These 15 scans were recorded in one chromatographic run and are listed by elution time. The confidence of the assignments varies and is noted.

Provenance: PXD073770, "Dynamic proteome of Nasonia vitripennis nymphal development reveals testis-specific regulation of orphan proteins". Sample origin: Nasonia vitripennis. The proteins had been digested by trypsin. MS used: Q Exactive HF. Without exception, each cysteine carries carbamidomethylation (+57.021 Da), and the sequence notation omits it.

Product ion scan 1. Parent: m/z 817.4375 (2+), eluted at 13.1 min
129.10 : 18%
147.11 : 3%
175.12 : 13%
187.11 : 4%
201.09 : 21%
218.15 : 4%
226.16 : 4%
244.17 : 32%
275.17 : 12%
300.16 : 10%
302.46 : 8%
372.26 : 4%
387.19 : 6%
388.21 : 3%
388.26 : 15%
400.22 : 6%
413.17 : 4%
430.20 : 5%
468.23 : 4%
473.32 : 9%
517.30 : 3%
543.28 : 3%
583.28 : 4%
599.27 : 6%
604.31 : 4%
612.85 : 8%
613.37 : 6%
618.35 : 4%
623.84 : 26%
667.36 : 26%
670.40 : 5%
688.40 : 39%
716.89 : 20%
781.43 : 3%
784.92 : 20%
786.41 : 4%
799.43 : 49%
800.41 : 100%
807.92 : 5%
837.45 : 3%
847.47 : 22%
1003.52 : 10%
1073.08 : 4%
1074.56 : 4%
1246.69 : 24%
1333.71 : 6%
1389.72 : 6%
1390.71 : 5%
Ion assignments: 129.10 is y1-H2O; 147.11 is y1; 201.09 is b2; 226.16 is y2-H2O; 244.17 is y2; 300.16 is b3; 372.26 is y3; 387.19 is b4; 400.22 is int. PSSK; 604.31 is int. PYSQK; 623.84 is y11^2+; 667.36 is y12^2+; 716.89 is y13^2+; 786.41 is b8; 807.92 is parent-H2O^2+; 847.47 is y7; 1246.69 is y11; 1333.71 is y12; 1389.72 is b13
Ranked matches:
  AEVSPSSKPYSQKPK at M+1 (0.99)
Theoretical neutral mass: 1631.8519 Da
Intensity explained: 41%
Neutral mass: 1632.860 Da (M+1 peak)

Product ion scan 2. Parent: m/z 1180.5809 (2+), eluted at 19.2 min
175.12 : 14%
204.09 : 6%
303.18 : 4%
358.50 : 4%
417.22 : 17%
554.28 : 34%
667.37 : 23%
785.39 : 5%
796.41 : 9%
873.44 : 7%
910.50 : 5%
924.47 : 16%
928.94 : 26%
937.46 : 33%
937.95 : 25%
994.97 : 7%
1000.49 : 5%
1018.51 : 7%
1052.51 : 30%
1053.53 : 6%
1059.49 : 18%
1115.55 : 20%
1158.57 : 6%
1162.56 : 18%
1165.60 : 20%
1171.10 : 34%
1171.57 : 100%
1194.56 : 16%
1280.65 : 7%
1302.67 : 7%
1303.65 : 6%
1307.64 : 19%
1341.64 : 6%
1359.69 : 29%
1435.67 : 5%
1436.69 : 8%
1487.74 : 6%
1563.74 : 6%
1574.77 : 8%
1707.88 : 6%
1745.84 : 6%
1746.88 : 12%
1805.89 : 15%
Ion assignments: 175.12 is y1; 303.18 is y2; 417.22 is y3; 554.28 is y4; 667.37 is y5; 785.39 is b7; 796.41 is y6; 873.44 is y15^2+; 924.47 is y7; 928.94 is y16-NH3^2+; 937.46 is y16^2+; 994.97 is y17^2+; 1052.51 is y8; 1059.49 is y18^2+; 1165.60 is y9; 1171.10 is parent-H2O^2+; 1171.57 is parent-NH3^2+; 1194.56 is b11; 1302.67 is y10; 1307.64 is b12; 1359.69 is y11; 1435.67 is b13; 1487.74 is y12; 1563.74 is b14; 1574.77 is y13; 1745.84 is y15; 1805.89 is b16
Ranked matches:
  LKEDQGNSQGHLQQELHNQR at M+1 (0.99)
Theoretical neutral mass: 2358.1425 Da
Intensity explained: 78%
Neutral mass: 2359.147 Da (M+1 peak)

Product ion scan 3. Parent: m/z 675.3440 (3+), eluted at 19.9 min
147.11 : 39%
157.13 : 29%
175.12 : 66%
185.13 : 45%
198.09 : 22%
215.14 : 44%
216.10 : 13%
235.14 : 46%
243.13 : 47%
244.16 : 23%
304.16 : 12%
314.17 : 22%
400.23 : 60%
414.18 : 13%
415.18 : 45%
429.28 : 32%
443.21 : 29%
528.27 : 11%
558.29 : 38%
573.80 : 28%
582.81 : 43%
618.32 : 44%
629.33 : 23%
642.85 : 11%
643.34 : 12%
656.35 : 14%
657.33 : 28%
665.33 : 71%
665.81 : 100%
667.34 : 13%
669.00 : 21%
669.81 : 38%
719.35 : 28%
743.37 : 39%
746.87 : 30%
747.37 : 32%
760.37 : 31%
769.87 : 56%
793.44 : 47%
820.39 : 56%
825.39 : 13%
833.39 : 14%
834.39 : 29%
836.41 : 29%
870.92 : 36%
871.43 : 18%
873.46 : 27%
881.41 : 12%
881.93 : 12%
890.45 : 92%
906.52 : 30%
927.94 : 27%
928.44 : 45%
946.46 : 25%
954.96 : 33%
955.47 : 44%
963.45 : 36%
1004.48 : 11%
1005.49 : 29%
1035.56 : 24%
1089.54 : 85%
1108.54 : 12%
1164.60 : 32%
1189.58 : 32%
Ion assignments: 175.12 is y1; 215.14 is a2; 243.13 is b2; 667.34 is b6; 669.00 is parent-NH3^3+; 746.87 is y12^2+; 747.37 is y12^2+ iso1; 825.39 is y6; 881.93 is y15-NH3^2+; 890.45 is y15^2+; 946.46 is y16-NH3^2+; 954.96 is y16^2+; 955.47 is y16^2+ iso1
Ranked matches:
  IETSVHTVSDKTEYEKR at M+2 (0.80)
Neutral mass: 2023.010 Da (M+2 peak)

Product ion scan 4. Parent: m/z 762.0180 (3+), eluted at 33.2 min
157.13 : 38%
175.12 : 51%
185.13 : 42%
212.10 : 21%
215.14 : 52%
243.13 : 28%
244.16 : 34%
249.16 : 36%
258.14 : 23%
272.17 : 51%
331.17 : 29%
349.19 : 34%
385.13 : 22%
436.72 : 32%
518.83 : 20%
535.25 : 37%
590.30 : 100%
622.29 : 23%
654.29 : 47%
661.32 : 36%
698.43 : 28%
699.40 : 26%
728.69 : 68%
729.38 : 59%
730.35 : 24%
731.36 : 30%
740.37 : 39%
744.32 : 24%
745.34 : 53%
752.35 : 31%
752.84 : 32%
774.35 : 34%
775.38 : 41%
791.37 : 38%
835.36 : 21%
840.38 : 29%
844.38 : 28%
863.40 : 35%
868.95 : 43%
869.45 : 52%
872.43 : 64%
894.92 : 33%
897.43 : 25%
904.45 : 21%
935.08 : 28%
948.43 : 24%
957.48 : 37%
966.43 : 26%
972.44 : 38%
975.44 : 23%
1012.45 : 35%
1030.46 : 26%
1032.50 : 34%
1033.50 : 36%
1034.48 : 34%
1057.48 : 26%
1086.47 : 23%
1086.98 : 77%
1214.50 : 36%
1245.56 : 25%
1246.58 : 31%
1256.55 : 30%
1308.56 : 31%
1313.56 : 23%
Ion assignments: none made
Ranked matches: unassigned
Neutral mass: 2283.032 Da

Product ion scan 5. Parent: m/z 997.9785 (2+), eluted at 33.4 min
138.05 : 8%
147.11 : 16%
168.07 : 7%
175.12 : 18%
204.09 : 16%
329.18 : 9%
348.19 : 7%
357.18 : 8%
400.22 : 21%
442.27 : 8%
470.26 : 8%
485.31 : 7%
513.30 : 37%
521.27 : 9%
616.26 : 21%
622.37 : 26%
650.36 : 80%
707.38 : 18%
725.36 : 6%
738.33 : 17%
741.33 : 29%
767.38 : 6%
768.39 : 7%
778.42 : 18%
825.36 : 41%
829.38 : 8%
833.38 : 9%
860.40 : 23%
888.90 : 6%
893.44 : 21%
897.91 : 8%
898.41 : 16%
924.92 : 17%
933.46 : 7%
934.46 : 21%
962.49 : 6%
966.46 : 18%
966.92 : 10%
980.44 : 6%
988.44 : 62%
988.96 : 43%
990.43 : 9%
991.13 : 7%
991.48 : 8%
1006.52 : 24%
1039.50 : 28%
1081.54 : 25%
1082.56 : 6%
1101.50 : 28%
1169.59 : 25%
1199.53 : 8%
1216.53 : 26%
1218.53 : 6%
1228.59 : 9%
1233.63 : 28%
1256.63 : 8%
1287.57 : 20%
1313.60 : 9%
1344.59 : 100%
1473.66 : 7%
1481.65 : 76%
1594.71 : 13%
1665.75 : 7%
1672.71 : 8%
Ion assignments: 147.11 is y1; 329.18 is b3; 357.18 is int. GADI; 400.22 is b4; 442.27 is int. KEAL; 485.31 is a5; 513.30 is b5; 521.27 is y4; 622.37 is a6; 650.36 is b6; 707.38 is b7; 738.33 is y6; 741.33 is y13^2+; 778.42 is b8; 825.36 is y7; 833.38 is y15^2+; 888.90 is y16-H2O^2+; 893.44 is b9; 897.91 is y16^2+; 898.41 is y16^2+ iso1; 988.96 is parent-NH3^2+; 1006.52 is b10; 1101.50 is y9; 1169.59 is b11; 1216.53 is y10; 1256.63 is b12; 1287.57 is y11; 1344.59 is y12; 1473.66 is b14; 1481.65 is y13; 1594.71 is y14; 1665.75 is y15
Ranked matches:
  AKEALHGADIYSGCCTLK at M+1 (0.99)
Theoretical neutral mass: 1992.9397 Da
Intensity explained: 64%
Neutral mass: 1993.942 Da (M+1 peak)

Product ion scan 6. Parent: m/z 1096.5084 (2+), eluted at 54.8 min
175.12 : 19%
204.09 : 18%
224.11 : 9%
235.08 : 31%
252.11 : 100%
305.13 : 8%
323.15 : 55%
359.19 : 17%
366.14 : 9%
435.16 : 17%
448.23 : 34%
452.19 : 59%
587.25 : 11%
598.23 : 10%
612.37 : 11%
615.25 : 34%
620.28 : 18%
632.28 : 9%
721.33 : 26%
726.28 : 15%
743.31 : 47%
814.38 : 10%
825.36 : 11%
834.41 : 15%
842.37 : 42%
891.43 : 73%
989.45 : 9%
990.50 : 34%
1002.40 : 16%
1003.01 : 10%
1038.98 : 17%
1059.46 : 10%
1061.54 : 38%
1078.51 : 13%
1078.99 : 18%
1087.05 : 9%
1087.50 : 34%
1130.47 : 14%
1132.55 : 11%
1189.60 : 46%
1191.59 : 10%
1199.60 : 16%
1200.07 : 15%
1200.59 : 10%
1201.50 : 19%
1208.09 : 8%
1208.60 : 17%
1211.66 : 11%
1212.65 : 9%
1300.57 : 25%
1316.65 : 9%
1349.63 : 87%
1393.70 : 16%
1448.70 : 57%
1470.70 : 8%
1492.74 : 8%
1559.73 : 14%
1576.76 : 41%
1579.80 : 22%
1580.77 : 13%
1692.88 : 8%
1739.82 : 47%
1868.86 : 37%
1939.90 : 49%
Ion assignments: 175.12 is y1; 224.11 is a2; 235.08 is b2-NH3; 252.11 is b2; 305.13 is b3-H2O; 323.15 is b3; 435.16 is b4-NH3; 448.23 is y3; 452.19 is b4; 587.25 is a5; 598.23 is b5-NH3; 615.25 is b5; 620.28 is y5; 721.33 is y6; 726.28 is b6-NH3; 743.31 is b6; 814.38 is a7; 825.36 is b7-NH3; 834.41 is y7; 842.37 is b7; 891.43 is y8; 990.50 is y9; 1002.40 is b8; 1038.98 is y19^2+; 1061.54 is y10; 1087.50 is parent-NH3^2+; 1130.47 is b10; 1189.60 is y12; 1201.50 is b11; 1300.57 is b12; 1349.63 is y13; 1448.70 is y14; 1470.70 is b14; 1559.73 is y15-NH3; 1576.76 is y15; 1739.82 is y16; 1868.86 is y17; 1939.90 is y18
Ranked matches:
  NHAEYQVCGAAVGLTGDICR at M+1 (0.99)
Theoretical neutral mass: 2189.9946 Da
Intensity explained: 79%
Neutral mass: 2191.002 Da (M+1 peak)

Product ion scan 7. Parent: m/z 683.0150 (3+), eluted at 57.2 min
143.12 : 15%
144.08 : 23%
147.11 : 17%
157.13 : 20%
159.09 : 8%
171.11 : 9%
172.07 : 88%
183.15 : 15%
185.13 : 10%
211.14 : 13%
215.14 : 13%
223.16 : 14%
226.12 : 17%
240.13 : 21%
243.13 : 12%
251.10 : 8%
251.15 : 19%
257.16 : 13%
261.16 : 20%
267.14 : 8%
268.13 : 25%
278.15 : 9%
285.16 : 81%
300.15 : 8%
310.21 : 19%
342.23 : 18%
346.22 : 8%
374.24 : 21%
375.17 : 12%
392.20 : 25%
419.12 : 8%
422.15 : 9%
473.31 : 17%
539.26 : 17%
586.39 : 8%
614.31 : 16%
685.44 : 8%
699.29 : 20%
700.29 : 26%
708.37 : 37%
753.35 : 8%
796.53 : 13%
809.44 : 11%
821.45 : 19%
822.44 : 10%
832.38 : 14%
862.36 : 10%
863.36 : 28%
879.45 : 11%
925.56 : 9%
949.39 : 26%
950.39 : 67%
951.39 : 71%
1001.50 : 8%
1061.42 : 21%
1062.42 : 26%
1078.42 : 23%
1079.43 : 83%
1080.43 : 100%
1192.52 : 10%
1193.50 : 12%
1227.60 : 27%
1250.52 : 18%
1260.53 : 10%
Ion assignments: 147.11 is y1; 157.13 is a2; 185.13 is b2; 261.16 is y3; 300.15 is b3; 342.23 is y7^2+; 374.24 is y4; 473.31 is y5; 586.39 is y6; 796.53 is y8; 832.38 is b8; 925.56 is y9; 1250.52 is b11
Ranked matches:
  ALDKM[Oxidation]AGECEEIPIVIGGK at M+1 (0.90)
Theoretical neutral mass: 2045.0173 Da
Intensity explained: 14%
Neutral mass: 2046.023 Da (M+1 peak)

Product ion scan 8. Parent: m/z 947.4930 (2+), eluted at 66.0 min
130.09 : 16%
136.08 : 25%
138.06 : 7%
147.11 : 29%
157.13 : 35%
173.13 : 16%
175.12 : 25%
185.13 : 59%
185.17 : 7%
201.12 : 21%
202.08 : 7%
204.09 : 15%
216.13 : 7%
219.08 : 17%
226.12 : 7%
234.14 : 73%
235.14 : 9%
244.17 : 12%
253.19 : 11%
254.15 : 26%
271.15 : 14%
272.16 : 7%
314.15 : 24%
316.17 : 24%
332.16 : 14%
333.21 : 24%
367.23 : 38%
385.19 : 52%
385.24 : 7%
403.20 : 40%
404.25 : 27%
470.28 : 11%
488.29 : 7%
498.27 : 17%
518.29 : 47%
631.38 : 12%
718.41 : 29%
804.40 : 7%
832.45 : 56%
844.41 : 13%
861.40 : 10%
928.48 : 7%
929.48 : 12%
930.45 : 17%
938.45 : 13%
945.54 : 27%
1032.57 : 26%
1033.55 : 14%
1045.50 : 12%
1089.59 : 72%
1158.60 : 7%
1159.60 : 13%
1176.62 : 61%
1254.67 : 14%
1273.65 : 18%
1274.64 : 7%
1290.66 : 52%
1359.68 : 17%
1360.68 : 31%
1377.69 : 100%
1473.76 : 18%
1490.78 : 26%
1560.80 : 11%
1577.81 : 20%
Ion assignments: 130.09 is y1-NH3; 147.11 is y1; 157.13 is a2; 173.13 is int. SL-CO; 185.13 is b2; 201.12 is int. SL; 202.08 is int. SN; 216.13 is y2-H2O; 219.08 is int. MS; 234.14 is y2; 314.15 is int. LMS-H2O; 316.17 is b3; 332.16 is int. LMS; 333.21 is y3; 385.19 is b4-H2O; 403.20 is b4; 404.25 is y4; 498.27 is b5-H2O; 518.29 is y5; 631.38 is y6; 718.41 is y7; 804.40 is b8; 832.45 is y8; 930.45 is b10-H2O; 945.54 is y9; 1032.57 is y10; 1089.59 is y11; 1158.60 is y12-H2O; 1159.60 is y12-NH3; 1176.62 is y12; 1273.65 is y13-NH3; 1290.66 is y13; 1359.68 is y14-H2O; 1360.68 is y14-NH3; 1377.69 is y14; 1473.76 is y15-NH3; 1490.78 is y15; 1560.80 is b16; 1577.81 is y16
Ranked matches:
  ALMSLSNSGSINSLNAVSK at M+1 (0.99)
Theoretical neutral mass: 1891.9673 Da
Intensity explained: 78%
Neutral mass: 1892.971 Da (M+1 peak)

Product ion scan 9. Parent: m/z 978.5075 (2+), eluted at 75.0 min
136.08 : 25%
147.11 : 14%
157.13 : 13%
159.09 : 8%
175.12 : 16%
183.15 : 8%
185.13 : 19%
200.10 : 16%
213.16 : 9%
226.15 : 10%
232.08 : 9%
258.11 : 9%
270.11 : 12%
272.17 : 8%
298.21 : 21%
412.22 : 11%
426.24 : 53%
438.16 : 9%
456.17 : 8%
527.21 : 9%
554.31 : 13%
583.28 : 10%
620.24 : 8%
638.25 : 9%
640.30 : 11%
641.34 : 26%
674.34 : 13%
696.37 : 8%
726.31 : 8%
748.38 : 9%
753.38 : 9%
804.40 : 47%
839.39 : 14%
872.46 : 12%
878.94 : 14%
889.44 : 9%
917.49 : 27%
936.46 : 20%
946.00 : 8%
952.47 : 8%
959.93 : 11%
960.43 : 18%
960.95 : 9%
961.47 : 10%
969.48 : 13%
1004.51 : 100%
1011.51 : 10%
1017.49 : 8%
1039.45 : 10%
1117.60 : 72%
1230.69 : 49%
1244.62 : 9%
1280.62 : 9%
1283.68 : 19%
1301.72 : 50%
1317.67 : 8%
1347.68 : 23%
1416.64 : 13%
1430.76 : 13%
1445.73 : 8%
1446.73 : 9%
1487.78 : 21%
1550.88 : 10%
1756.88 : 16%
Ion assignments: 136.08 is Imm-Y; 157.13 is a2; 175.12 is y1; 185.13 is b2; 298.21 is b3; 674.34 is y12^2+; 936.46 is y8; 1283.68 is y12-CH4SO; 1347.68 is y12
Ranked matches:
  ALLYFPEGKPGLFEM[Oxidation]AR at M+1 (0.50)
  ALLYFPEGKP[Oxidation]GLFEMAR at M+1 (0.05)
Too few site-determining ions to place the modification firmly.
Neutral mass: 1955.000 Da (M+1 peak)

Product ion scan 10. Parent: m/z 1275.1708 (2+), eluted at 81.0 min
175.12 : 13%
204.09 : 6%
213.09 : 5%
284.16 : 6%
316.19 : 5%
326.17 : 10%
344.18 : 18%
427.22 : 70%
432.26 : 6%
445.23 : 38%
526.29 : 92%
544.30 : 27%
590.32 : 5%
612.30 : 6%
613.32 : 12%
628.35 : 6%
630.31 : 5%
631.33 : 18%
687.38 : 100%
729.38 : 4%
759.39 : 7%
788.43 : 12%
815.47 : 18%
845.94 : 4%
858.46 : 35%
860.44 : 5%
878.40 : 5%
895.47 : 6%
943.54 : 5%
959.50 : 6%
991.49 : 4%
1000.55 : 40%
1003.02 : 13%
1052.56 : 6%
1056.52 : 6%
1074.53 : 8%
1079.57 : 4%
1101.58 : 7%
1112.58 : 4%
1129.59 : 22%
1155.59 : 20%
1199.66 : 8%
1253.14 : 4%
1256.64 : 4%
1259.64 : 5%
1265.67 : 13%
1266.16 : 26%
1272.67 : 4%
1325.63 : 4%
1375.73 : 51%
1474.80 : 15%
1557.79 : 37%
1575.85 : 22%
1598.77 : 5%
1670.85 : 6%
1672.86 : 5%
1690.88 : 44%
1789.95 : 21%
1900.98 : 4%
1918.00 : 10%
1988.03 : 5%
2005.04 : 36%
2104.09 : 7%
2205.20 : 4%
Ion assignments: 175.12 is y1; 432.26 is y3; 895.47 is y15^2+; 959.50 is y16^2+; 1003.02 is y17^2+; 1265.67 is parent-H2O^2+; 1266.16 is parent-NH3^2+; 1789.95 is y15; 1900.98 is y16-NH3; 1918.00 is y16; 1988.03 is b18; 2005.04 is y17; 2205.20 is y19
Ranked matches:
  VDELSSQIM[Oxidation]ELKITVDGLEKER at M+1 (0.45)
Neutral mass: 2548.327 Da (M+1 peak)

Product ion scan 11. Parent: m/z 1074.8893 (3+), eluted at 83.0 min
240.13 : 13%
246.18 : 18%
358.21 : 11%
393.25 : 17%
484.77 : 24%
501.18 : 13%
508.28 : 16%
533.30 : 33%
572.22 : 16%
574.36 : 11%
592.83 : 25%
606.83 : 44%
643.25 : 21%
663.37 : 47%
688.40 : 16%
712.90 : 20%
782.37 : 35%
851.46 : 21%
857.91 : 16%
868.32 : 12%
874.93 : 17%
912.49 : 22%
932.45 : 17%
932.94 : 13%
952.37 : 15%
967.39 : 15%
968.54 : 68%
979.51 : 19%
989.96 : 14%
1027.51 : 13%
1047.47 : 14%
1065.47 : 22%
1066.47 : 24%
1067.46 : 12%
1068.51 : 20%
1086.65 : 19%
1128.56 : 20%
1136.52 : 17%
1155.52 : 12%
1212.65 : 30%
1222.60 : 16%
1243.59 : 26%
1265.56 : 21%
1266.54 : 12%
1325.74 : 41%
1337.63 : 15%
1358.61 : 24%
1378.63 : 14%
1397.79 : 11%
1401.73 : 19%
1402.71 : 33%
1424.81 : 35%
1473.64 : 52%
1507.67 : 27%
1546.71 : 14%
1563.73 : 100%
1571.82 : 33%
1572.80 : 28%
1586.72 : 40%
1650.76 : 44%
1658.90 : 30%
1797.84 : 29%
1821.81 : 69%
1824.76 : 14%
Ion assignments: 246.18 is y2; 358.21 is int. PFL; 484.77 is b8^2+; 533.30 is b9^2+; 574.36 is y5; 606.83 is b10^2+; 663.37 is b11^2+; 688.40 is y6; 712.90 is b12^2+; 782.37 is y13^2+; 851.46 is y7; 968.54 is b8; 1212.65 is b10; 1222.60 is y10; 1325.74 is b11; 1337.63 is y11; 1424.81 is b12; 1546.71 is y13-NH3; 1563.73 is y13; 1650.76 is y14; 1658.90 is b14; 1797.84 is y15
Ranked matches:
  RPLPINYNPFLVFSPEDNEQYNSQLVK at M+1 (0.99)
Theoretical neutral mass: 3220.6193 Da
Intensity explained: 45%
Neutral mass: 3221.646 Da (M+1 peak)

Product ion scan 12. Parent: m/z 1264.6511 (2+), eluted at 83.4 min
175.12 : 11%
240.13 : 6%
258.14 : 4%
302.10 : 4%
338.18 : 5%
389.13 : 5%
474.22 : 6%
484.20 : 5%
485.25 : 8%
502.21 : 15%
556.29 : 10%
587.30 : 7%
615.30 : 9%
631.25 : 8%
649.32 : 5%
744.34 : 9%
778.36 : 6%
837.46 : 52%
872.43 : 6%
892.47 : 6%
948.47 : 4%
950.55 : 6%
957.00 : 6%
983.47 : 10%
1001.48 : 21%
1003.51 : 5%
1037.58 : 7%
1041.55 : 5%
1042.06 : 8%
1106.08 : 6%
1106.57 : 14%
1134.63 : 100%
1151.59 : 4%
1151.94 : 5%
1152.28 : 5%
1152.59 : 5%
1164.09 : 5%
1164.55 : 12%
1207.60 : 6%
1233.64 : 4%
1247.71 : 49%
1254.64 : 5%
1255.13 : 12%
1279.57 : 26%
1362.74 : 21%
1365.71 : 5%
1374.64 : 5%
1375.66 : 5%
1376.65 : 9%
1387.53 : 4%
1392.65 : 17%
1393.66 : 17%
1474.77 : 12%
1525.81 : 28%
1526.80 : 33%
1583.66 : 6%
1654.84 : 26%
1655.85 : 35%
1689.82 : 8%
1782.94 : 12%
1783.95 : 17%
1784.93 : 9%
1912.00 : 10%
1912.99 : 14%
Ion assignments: 175.12 is y1; 240.13 is int. EK-H2O; 258.14 is int. EK; 302.10 is int. DEG; 338.18 is y2; 389.13 is int. SDEG; 474.22 is a5; 484.20 is b5-H2O; 485.25 is y3; 502.21 is b5; 556.29 is y4; 587.30 is a6; 615.30 is b6; 744.34 is b7; 837.46 is y7; 872.43 is b8; 950.55 is y8; 983.47 is b9-H2O; 1001.48 is b9; 1037.58 is y9; 1041.55 is y18^2+; 1042.06 is y18^2+ iso1; 1106.08 is y19^2+; 1106.57 is y19^2+ iso1; 1134.63 is y10; 1164.55 is b10; 1247.71 is y11; 1254.64 is parent-H2O^2+; 1255.13 is parent-NH3^2+; 1279.57 is b11; 1362.74 is y12; 1374.64 is b12-H2O; 1392.65 is b12; 1393.66 is b12 iso1; 1525.81 is y13; 1526.80 is y13 iso1; 1654.84 is y14; 1655.85 is y14 iso1; 1689.82 is b15; 1782.94 is y15; 1783.95 is y15 iso1; 1912.00 is y16; 1912.99 is y16 iso1
Ranked matches:
  ISDEGIEKEYDLPSLPALAFYR at M+2 (0.99)
Theoretical neutral mass: 2525.2690 Da
Intensity explained: 85%
Neutral mass: 2527.288 Da (M+2 peak)

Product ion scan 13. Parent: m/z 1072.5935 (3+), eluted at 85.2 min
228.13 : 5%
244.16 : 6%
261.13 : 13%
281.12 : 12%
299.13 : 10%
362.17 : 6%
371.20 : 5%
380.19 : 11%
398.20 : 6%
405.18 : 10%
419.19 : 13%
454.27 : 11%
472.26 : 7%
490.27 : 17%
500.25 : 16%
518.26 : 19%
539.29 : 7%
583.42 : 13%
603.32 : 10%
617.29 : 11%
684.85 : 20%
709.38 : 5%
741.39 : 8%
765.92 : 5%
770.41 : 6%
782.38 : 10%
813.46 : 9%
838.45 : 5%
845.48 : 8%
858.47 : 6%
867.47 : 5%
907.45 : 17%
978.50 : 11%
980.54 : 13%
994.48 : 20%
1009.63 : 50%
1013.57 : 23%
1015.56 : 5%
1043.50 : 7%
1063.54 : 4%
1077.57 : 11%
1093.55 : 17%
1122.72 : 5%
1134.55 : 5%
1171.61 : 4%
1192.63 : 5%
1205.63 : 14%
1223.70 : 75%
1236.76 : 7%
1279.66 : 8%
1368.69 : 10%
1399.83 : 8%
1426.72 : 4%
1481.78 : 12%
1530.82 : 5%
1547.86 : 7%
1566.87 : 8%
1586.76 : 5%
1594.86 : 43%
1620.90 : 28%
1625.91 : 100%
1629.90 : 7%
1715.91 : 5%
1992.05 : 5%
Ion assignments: 244.16 is y2; 281.12 is int. PNS-H2O; 299.13 is int. PNS; 371.20 is b3; 398.20 is int. PNSV; 490.27 is int. VVQY; 539.29 is b10^2+; 603.32 is b11^2+; 684.85 is b12^2+; 741.39 is b13^2+; 782.38 is b7; 845.48 is y7; 978.50 is b9; 1013.57 is y9; 1077.57 is b10; 1205.63 is b11; 1223.70 is y11; 1368.69 is b12; 1481.78 is b13; 1566.87 is a14; 1594.86 is b14; 1620.90 is y15; 1992.05 is b18
Ranked matches:
  RVDPENAPVVQYLLPNSVPLPAPEVYLPK at M+1 (0.90)
Theoretical neutral mass: 3213.7438 Da
Intensity explained: 42%
Neutral mass: 3214.759 Da (M+1 peak)

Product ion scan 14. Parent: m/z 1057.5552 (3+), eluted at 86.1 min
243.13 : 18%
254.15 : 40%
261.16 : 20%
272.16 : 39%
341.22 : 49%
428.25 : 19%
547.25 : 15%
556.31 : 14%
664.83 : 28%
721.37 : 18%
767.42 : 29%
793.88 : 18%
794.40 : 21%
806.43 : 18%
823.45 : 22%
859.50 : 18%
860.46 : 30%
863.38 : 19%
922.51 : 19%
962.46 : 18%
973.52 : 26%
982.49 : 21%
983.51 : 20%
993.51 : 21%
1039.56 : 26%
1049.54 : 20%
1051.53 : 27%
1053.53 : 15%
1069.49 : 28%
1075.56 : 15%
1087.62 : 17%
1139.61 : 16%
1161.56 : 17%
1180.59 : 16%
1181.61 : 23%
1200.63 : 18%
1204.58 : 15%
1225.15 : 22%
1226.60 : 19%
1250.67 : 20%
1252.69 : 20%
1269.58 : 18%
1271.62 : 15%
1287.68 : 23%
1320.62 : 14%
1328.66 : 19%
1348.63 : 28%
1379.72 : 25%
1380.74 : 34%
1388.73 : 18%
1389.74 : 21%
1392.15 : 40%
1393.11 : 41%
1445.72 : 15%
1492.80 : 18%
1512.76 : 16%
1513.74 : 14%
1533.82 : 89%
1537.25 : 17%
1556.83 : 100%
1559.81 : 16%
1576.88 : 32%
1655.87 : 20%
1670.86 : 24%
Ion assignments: 664.83 is b13^2+; 721.37 is b14^2+; 859.50 is y7; 982.49 is b9; 1049.54 is y18-NH3^2+; 1053.53 is b10; 1087.62 is y9; 1250.67 is y10; 1328.66 is b13; 1379.72 is y11; 1445.72 is b26-H2O^2+; 1492.80 is y12; 1512.76 is b15; 1655.87 is y13
Ranked matches:
  NSIDRLPADAFAGLAYLEYLDLRENSLK at M+3 (0.90)
Theoretical neutral mass: 3166.6299 Da
Intensity explained: 17%
Neutral mass: 3169.644 Da (M+3 peak)

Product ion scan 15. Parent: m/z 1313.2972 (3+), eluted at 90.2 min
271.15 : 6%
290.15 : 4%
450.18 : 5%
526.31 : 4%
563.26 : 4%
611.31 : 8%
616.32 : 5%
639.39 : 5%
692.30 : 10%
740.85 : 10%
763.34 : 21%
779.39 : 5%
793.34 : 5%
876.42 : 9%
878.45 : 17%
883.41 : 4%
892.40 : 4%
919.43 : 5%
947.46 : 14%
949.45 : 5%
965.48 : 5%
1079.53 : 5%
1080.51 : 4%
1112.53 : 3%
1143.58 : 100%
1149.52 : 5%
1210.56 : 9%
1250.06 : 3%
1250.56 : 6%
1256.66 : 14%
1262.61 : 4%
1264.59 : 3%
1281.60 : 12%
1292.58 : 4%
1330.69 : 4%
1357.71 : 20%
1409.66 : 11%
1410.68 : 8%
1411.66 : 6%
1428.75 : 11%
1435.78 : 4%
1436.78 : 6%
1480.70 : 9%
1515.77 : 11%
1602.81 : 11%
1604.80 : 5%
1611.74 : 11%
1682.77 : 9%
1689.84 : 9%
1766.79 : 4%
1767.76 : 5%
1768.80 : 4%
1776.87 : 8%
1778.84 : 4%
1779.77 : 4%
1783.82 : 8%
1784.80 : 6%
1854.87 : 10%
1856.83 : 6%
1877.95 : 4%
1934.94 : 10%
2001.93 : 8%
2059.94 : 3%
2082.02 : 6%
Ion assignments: 271.15 is b2; 290.15 is y2; 616.32 is b5; 692.30 is y5; 740.85 is b13^2+; 763.34 is y6; 779.39 is b6; 876.42 is y7; 878.45 is b7; 883.41 is b16-H2O^2+; 919.43 is b17-NH3^2+; 947.46 is y8; 965.48 is b8; 1079.53 is b9; 1080.51 is b20^2+; 1143.58 is y10; 1210.56 is b10; 1256.66 is y11; 1281.60 is b11; 1357.71 is y12; 1409.66 is b12; 1428.75 is y13; 1480.70 is b13; 1515.77 is y14; 1602.81 is y15; 1611.74 is b14; 1682.77 is b15; 1689.84 is y16; 1766.79 is b16-NH3; 1776.87 is y17; 1783.82 is b16; 1854.87 is b17; 1934.94 is y19; 2001.93 is b18; 2082.02 is y20
Ranked matches:
  RNPFTYVSNMAQAMATAFGTSSSSATLPVAIACLEDR at M+2 (0.99)
Theoretical neutral mass: 3934.8652 Da
Intensity explained: 75%
Neutral mass: 3936.870 Da (M+2 peak)